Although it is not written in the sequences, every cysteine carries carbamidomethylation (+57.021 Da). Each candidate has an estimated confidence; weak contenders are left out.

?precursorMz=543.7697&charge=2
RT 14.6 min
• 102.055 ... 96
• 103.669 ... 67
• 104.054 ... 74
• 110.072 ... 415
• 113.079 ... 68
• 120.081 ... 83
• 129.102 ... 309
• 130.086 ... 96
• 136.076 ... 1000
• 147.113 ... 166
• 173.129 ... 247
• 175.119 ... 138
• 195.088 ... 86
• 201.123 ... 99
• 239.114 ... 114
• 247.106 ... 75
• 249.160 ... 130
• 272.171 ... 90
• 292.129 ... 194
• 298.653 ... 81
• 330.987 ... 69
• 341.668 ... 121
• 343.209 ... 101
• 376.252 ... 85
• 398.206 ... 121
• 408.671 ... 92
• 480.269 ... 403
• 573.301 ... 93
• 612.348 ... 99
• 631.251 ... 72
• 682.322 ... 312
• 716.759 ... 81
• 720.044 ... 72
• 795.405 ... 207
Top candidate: AGYISDHAPR (almost certain)
Mass error: -0.5 ppm | Intensity explained: 62% | Cleavages seen: 6 of 9 | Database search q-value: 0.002 | Species: Salmo salar | Neutral mass: 1085.525 Da | Termini: one end was not made by the enzyme
Peak labels: 110.07 = immonium H, 136.08 = immonium Y, 173.13 = IS-CO internal, 175.12 = y(1), 201.12 = IS internal, 272.17 = y(2), 292.13 = b(3), 341.67 = y(6)(2+), 343.21 = y(3), 398.21 = y(7)(2+), 480.27 = y(4), 682.32 = y(6), 795.41 = y(7)

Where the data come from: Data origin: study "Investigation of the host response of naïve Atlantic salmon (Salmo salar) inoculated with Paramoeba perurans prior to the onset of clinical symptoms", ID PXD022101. Species sampled: Salmo salar. Conditions of this sample: material: blood serum. Proteins were proteolysed with trypsin. Instrument used: Q Exactive. Fragmentation used: HCD.